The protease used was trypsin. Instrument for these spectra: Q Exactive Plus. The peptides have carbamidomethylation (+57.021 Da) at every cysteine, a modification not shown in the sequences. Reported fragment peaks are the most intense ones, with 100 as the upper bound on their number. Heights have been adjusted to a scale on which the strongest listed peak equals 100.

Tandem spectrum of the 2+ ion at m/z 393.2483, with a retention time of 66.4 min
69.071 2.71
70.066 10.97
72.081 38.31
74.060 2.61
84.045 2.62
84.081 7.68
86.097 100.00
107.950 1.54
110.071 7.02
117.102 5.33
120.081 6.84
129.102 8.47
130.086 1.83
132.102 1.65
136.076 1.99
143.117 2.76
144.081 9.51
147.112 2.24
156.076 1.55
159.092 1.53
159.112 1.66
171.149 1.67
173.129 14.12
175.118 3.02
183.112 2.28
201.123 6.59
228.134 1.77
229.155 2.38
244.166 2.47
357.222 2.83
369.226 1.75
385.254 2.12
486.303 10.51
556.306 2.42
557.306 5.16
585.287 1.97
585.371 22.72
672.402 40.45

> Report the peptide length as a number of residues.
The peptide has 7 residues.

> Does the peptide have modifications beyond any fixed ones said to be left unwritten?
None.

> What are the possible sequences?
1) ISVTRPL, very high, 99%

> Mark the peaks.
{"86.10": "imm(L/I)", "672.40": "y6", "72.08": "imm(V)", "585.37": "y5", "173.13": "a2", "70.07": "imm(P)", "486.30": "y4", "201.12": "b2", "357.22": "int VTR", "74.06": "imm(T)", "229.16": "y2", "183.11": "b2-H2O", "385.25": "y3", "132.10": "y1"}

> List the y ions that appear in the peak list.
y1, y2, y3, y4, y5 and y6.

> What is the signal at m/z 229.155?
m/z 229.155 is due to y2, that is, the last 2 residues (PL), charge 1+.

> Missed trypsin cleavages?
No missed sites.